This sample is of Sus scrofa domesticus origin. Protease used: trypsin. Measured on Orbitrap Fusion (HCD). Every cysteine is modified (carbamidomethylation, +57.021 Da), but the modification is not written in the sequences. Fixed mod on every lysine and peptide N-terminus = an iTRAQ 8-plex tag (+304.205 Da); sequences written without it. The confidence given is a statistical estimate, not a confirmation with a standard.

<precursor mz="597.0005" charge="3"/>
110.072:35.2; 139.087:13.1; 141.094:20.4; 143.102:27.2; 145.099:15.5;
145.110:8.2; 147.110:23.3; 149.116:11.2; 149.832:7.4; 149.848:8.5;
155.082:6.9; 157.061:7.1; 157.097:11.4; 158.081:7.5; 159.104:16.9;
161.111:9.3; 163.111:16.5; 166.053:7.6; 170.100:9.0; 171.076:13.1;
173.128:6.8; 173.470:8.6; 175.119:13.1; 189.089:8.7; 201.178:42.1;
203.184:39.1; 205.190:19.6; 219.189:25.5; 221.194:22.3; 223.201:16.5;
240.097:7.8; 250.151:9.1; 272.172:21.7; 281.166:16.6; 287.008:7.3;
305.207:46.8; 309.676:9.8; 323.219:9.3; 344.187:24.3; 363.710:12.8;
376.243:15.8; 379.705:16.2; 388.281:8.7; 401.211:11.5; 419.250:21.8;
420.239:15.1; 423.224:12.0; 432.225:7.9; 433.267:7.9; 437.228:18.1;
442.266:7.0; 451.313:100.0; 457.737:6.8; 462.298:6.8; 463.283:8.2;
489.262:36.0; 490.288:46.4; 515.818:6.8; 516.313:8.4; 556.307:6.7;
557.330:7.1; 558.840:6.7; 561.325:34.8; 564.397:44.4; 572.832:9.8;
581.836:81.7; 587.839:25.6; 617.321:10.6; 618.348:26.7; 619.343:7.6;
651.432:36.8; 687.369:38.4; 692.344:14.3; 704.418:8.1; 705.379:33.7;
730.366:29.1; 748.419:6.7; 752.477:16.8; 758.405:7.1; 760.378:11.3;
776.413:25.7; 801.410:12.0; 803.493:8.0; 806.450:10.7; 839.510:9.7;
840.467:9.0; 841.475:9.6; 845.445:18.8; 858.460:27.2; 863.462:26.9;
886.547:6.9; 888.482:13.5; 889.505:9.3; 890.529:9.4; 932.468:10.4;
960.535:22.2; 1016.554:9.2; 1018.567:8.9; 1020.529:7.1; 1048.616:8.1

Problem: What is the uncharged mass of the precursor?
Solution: Take the m/z, subtract 1.00728, multiply what remains by 3, and you get 1787.980 Da.

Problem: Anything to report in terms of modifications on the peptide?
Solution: No, none to report.

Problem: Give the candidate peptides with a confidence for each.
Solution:
1. NAAGSASSSTSLK 99%

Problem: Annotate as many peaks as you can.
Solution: y(1) (451.313) | y(2) (564.397) | y(3) (651.432) | y(4) (752.477) | y(5) (839.510) | b(1) (419.250) | b(2) (490.288) | b(3) (561.325) | b(4) (618.348) | b(5) (705.379) | b(6) (776.413) | b(5)-H2O (687.369) | b(6)-H2O (758.405) | b(7)-H2O (845.445) | b(8)-H2O (932.468) | a(2) (462.298) | a(6) (748.419)